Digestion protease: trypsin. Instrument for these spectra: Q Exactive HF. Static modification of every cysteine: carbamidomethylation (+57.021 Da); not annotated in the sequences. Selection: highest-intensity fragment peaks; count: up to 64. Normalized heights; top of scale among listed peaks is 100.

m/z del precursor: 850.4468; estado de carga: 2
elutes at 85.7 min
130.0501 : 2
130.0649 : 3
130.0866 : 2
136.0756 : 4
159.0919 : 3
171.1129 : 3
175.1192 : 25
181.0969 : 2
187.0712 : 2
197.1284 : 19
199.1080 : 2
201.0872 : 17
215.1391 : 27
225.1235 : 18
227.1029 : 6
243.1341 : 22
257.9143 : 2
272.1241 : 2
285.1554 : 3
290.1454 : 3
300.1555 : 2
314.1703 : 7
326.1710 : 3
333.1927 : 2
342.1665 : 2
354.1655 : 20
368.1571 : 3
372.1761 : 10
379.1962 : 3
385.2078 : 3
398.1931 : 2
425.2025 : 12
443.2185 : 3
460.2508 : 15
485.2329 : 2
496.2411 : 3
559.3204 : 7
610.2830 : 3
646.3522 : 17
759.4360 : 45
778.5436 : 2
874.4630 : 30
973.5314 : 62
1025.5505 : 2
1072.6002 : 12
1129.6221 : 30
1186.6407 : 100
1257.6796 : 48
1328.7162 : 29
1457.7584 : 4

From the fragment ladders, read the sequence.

The 2+ precursor ion, m/z 850.4468, has neutral mass 1698.879 Da.

Take water plus a proton (19.018) as the start and read the y series from the C-terminus:
y1 175.1192: +156.1014 = R
y2 290.1454: +115.0262 = D
y4 460.2508: +170.1054 = a gap that may be A + V, or G + L/I (this step gives no order)
y5 559.3204: +99.0696 = V
y6 646.3522: +87.0318 = S
y7 759.4360: +113.0838 = L/I
y8 874.4630: +115.0270 = D
y9 973.5314: +99.0684 = V
y10 1072.6002: +99.0688 = V
y11 1129.6221: +57.0219 = G
y12 1186.6407: +57.0186 = G
y13 1257.6796: +71.0389 = A
y14 1328.7162: +71.0366 = A
y15 1457.7584: +129.0422 = E
Difference between MH+ and the last y ion: 242.13 = a gap that may be E + L/I, or K + N (this step gives no order)

With a proton (1.007) as the starting point, the b ladder from the N-terminus reads:
b2 243.1341: +242.1268 = a gap that may be E + L/I, or K + N (this step gives no order)
b3 372.1761: +129.0420 = E
b4 443.2185: +71.0424 = A

The steps fix [242.1268]EAAGGVVDLSV[170.1054]DR, where a mass stands for residues that they leave open. L = Leu or Ile.

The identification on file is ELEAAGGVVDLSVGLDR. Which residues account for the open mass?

EL accounts for the 242.1268 gap (calc. 242.127).
GL accounts for the 170.1054 gap (calc. 170.106).
The whole peptide comes to 1698.879 Da, against 1698.879 measured.

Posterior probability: 99%
Matched peaks: 175.1192 = y(1)+, 290.1454 = y(2)+, 460.2508 = y(4)+, 559.3204 = y(5)+, 646.3522 = y(6)+, 759.4360 = y(7)+, 874.4630 = y(8)+, 973.5314 = y(9)+, 1072.6002 = y(10)+, 1129.6221 = y(11)+, 1186.6407 = y(12)+, 1257.6796 = y(13)+, 1328.7162 = y(14)+, 1457.7584 = y(15)+, 243.1341 = b(2)+, 372.1761 = b(3)+, 443.2185 = b(4)+, 225.1235 = b(2)-H2O+, 354.1655 = b(3)-H2O+, 425.2025 = b(4)-H2O+, 496.2411 = b(5)-H2O+, 610.2830 = b(7)-H2O+, 215.1391 = a(2)+, 171.1129 = internal-GL, 201.0872 = internal-EA, 272.1241 = internal-EAA, 285.1554 = internal-AGGV, 314.1703 = internal-LEA, 385.2078 = internal-LEAA